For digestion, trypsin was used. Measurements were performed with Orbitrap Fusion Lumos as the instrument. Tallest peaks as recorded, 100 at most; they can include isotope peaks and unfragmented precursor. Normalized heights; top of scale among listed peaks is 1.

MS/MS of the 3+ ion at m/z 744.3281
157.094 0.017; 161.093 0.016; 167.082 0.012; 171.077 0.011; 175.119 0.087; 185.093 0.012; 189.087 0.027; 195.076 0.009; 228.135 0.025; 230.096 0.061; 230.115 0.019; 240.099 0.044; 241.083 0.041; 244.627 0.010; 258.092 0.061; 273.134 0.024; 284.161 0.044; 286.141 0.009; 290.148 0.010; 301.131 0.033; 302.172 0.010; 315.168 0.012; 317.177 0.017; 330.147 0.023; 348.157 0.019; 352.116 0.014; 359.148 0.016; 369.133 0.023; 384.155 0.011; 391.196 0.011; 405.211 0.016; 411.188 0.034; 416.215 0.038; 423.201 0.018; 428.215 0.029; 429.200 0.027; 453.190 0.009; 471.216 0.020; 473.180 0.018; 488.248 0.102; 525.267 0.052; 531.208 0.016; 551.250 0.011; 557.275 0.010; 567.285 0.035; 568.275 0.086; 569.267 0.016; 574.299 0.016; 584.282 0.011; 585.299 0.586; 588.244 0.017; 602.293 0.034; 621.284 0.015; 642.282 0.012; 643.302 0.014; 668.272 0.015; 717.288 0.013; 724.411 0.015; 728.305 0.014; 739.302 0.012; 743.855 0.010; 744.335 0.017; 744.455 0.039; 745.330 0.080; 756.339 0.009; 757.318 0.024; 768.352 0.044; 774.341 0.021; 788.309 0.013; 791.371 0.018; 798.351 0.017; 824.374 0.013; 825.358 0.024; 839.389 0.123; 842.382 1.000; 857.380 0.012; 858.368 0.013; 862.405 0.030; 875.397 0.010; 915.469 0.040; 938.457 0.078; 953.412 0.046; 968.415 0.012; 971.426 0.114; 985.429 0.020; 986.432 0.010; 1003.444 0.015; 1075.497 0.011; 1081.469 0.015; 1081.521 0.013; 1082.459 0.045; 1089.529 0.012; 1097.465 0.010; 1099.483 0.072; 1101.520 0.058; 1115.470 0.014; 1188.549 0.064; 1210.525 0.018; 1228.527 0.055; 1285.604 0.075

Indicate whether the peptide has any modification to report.
Yes, specifically carbamidomethylation on C14.

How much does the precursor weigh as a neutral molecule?
A neutral mass of 2229.962 Da follows from (m/z − 1.00728) × 3.

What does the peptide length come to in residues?
Number of residues: 19.

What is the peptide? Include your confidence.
{"TSINWGDTQEQEPC(cam)PPTDR": "almost certain"}

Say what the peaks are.
a2 at 161.093 | b2-H2O at 171.077 | y1 at 175.119 | b2 at 189.087 | IN internal at 228.135 | PC(cam)-CO internal at 230.096 | TQ internal at 230.115 | y4 2+ at 244.627 | PC(cam) internal at 258.092 | NW-CO internal at 273.134 | b3-H2O at 284.161 | y2 at 290.148 | NW internal at 301.131 | b3 at 302.172 | SIN internal at 315.168 | y3 at 391.196 | PPTD internal at 411.188 | b4 at 416.215 | y4-NH3 at 471.216 | NWGD internal at 473.180 | y4 at 488.248 | y5-H2O at 567.285 | y5-NH3 at 568.275 | a5 at 574.299 | b5-H2O at 584.282 | y5 at 585.299 | b5 at 602.293 | PC(cam)PPTD internal at 668.272 | y6-NH3 at 728.305 | b7-H2O at 756.339 | b7-NH3 at 757.318 | b7 at 774.341 | y7-H2O at 824.374 | y7-NH3 at 825.358 | y7 at 842.382 | b8-H2O at 857.380 | b8-NH3 at 858.368 | b8 at 875.397 | y8-H2O at 953.412 | y8 at 971.426 | b9-H2O at 985.429 | b9-H2O 13C at 986.432 | b9 at 1003.444 | y9-H2O at 1081.469 | y9-NH3 at 1082.459 | y9 at 1099.483 | b10-NH3 at 1115.470 | y10-H2O at 1210.525 | y10 at 1228.527

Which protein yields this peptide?
Uncharacterized protein (g.33585, A0A1B6ERD3, Cuerna arida), residues 238 to 256.

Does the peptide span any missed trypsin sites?
There are none.

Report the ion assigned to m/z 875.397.
The signal at m/z 875.397 corresponds to b8, namely the first 8 residues (TSINWGDT), charge 1+.

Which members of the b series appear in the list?
b2, b3, b4, b5, b7, b8 and b9.